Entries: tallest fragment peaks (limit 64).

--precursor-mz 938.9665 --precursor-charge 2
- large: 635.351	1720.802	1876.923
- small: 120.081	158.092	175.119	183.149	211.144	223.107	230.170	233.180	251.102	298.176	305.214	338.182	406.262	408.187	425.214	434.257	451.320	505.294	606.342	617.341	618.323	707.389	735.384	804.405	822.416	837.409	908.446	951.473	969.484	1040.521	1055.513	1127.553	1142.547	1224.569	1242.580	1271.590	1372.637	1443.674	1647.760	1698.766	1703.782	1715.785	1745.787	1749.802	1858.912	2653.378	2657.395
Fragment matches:
635.351  y5
1876.923  prec
1242.580  b9
434.257  b1
175.119  y1
735.384  b4
1443.674  y13
1142.547  y10
505.294  b2
822.416  b5
618.323  y5-NH3
1040.521  b7
606.342  b3
969.484  b6
408.187  y3-NH3
951.473  b6-H2O
1372.637  y12
1224.569  b9-H2O
305.214  cleaved tag
908.446  y8
1271.590  y11
406.262  a1
298.176  int(PIS)
425.214  y3
158.092  y1-NH3
1127.553  b8
617.341  y5-H2O
183.149  int(PI-CO)
1055.513  y9
223.107  int(SY-CO)
251.102  int(SY)
804.405  b5-H2O
837.409  y7
211.144  int(PI)
338.182  y2
120.081  imm(F)
707.389  a4
Suggested sequence: [TMTpro]-EATESFASDPISYR
Confidence: 99%
Not ruled out: n/a
Mods: a TMTpro tag on the N-terminus
Molecular formula: C76[13C]7H126N18[15N]2O29
Monoisotopic mass: 1875.9175 Da
Matched intensity: 79%
Cleavages seen: 12 of 13
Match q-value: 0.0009
Precursor neutral mass: 1875.918 Da

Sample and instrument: The sample analysed here came from Python bivittatus. Recorded for this sample: material: heart ventricle tissue; mixed: pooled feeding timepoints (TMT multiplex). The proteins underwent trypsin digestion. Instrument = Q Exactive HF-X. Multiply charged fragments may be listed at their singly charged m/z, since the data were charge-deconvoluted.